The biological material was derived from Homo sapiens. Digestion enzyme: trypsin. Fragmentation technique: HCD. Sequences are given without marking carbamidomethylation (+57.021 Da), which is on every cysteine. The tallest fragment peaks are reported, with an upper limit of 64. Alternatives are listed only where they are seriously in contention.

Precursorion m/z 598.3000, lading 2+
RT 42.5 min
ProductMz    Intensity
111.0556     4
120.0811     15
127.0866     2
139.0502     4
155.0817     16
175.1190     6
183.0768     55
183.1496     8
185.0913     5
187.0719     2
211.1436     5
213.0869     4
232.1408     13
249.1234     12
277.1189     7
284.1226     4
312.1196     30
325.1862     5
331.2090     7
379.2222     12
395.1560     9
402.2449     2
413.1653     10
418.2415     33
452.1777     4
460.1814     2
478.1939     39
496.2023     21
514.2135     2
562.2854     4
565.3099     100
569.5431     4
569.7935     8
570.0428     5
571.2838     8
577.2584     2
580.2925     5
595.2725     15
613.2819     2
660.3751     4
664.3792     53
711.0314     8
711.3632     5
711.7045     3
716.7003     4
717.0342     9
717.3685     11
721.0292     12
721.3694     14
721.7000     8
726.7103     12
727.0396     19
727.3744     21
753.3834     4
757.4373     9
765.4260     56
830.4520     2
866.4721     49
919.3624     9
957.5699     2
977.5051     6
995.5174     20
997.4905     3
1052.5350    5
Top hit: (ac)-TGETTVFSVGR (confidence 99%)
Calculated monoisotopic mass: 1194.5881 Da
Matched intensity: 56%
Backbone bonds with an ion: 10 of 10
From protein: RELT-like protein 2 (RELL2, Q8NC24)
Residues: 158-168
Taxon: Homo sapiens
Neutral mass: 1194.585 Da
Residues the ladder does not order: none
Peak annotations: 175.12 y1; 232.14 y2; 331.21 y3; 418.24 y4; 565.31 y5; 664.38 y6; 765.43 y7; 866.47 y8; 995.52 y9; 1052.54 y10; 977.51 y9-H2O; 183.08 b2-H2O; 312.12 b3-H2O; 413.17 b4-H2O; 514.21 b5-H2O; 613.28 b6-H2O; 187.07 int. GE; 120.08 imm. F